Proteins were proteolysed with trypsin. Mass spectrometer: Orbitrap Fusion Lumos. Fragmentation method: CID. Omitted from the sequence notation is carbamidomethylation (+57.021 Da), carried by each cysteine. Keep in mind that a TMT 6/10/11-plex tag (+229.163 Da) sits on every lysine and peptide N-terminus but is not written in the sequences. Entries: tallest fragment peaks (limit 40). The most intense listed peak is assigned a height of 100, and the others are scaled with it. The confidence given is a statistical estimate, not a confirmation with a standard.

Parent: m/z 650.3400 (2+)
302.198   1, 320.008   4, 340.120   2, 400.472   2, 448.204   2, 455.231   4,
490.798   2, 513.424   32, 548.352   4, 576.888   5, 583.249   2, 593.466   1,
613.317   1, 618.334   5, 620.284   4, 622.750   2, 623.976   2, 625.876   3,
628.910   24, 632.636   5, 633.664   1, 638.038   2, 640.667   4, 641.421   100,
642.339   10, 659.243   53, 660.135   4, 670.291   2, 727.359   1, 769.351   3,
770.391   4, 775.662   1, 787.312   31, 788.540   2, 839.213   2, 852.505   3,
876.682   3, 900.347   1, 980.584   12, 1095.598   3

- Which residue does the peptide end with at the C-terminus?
  Glutamate [E].

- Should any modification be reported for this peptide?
  No, there is none to report.

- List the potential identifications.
  GLIQPNQDGE
P(correct): 98%
Could also be: none close

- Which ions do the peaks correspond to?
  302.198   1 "unassigned", 320.008   4 "unassigned", 340.120   2 "unassigned", 400.472   2 "unassigned", 448.204   2 "unassigned", 455.231   4 "unassigned",
490.798   2 "unassigned", 513.424   32 "unassigned", 548.352   4 "unassigned", 576.888   5 "unassigned", 583.249   2 "unassigned", 593.466   1 "unassigned",
613.317   1 "unassigned", 618.334   5 "unassigned", 620.284   4 "unassigned", 622.750   2 "unassigned", 623.976   2 "unassigned", 625.876   3 "unassigned",
628.910   24 "unassigned", 632.636   5 "unassigned", 633.664   1 "unassigned", 638.038   2 "unassigned", 640.667   4 "unassigned", 641.421   100 "b4",
642.339   10 "unassigned", 659.243   53 "y6", 660.135   4 "unassigned", 670.291   2 "unassigned", 727.359   1 "unassigned", 769.351   3 "unassigned",
770.391   4 "unassigned", 775.662   1 "unassigned", 787.312   31 "y7", 788.540   2 "unassigned", 839.213   2 "unassigned", 852.505   3 "b6",
876.682   3 "unassigned", 900.347   1 "unassigned", 980.584   12 "b7", 1095.598   3 "b8"